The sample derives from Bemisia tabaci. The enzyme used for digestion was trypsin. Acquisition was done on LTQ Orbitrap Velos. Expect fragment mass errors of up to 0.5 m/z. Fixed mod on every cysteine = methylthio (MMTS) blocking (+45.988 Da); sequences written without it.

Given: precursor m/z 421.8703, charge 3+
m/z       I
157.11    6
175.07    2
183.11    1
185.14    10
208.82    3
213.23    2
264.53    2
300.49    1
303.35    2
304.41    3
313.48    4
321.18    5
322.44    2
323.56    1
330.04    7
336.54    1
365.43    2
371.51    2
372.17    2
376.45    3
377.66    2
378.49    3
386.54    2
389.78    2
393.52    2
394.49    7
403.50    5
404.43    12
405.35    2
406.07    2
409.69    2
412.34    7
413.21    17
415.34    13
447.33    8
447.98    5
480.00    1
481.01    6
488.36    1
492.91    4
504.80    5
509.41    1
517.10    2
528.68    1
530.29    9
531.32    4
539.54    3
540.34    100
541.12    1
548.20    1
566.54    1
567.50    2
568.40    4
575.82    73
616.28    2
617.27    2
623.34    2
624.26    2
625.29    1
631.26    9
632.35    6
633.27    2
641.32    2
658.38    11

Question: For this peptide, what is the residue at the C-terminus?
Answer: K (lysine).

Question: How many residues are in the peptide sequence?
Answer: 11 residues long.

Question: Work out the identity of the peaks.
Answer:
- 157.11: a_2
- 185.14: b_2
- 447.33: y_7^2
- 504.80: y_8^2
- 540.34: y_9^2
- 575.82: y_10^2

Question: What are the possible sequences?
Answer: IAADFEEFHGK (99%)

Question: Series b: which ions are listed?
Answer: b2.

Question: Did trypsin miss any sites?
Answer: Missed sites: 0.

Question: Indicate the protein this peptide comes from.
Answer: Uncharacterized protein (BEMITA_LOCUS6250, A0A9P0A9R8), residues 76 to 86.

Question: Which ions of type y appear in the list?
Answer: y7, y8, y9 and y10.